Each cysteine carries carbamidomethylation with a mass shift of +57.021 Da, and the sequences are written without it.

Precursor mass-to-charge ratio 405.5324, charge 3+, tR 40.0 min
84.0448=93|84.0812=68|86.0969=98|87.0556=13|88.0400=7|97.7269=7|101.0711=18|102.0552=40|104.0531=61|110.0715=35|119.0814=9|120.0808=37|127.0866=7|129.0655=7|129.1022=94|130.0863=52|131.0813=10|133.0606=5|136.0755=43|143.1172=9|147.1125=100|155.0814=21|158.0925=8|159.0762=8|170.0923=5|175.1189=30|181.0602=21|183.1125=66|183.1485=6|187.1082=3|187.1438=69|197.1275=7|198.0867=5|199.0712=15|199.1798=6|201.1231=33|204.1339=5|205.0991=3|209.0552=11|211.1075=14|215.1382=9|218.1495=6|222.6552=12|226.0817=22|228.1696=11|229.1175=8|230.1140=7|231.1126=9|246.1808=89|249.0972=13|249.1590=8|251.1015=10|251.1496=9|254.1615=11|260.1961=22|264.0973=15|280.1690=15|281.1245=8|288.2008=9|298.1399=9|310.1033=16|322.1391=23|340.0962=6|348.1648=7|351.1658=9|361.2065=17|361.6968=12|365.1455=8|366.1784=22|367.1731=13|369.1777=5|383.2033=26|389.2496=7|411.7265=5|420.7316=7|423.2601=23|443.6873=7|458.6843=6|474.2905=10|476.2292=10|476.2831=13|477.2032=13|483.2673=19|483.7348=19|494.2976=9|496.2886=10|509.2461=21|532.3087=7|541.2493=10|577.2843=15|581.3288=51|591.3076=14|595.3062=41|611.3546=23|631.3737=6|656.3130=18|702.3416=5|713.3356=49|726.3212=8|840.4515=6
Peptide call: ENMTQHLDVK (99%)
Modified residues: none; Chemical formula: C50H83N15O18S; Monoisotopic mass: 1213.5761 Da; Matched intensity: 45%; Backbone bonds with an ion: 6 of 9; Source protein: Calcium-transporting ATPase (Atp2b4, E9Q828); Residues: 1122-1131; Measured neutral mass: 1213.575 Da
Annotation: 84.0448 Imm-E-H2O; 84.0812 Imm-K-NH3; 86.0969 Imm-L/I; 87.0556 Imm-N; 88.0400 Imm-D; 101.0711 Imm-Q; 102.0552 a1; 104.0531 Imm-M; 110.0715 Imm-H; 129.1022 y1-H2O; 130.0863 y1-NH3; 147.1125 y1; 226.0817 b2-H2O; 228.1696 y2-H2O; 246.1808 y2; 361.2065 y3; 361.6968 y6-NH3^2+; 366.1784 HLD internal; 367.1731 TQH internal; 411.7265 y7-H2O^2+; 420.7316 y7^2+; 474.2905 y4; 611.3546 y5; 840.4515 y7

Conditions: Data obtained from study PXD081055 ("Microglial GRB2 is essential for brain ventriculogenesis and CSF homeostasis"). organism=Mus musculus. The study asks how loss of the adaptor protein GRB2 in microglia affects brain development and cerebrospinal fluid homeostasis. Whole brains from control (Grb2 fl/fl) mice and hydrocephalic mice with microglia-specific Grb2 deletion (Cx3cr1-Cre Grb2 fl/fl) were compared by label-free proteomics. Conditions of this sample: material: whole brain; genotype: wild type (Grb2 fl/fl control). Digestion: trypsin. Mass spectrometer Q Exactive Plus, fragmentation HCD.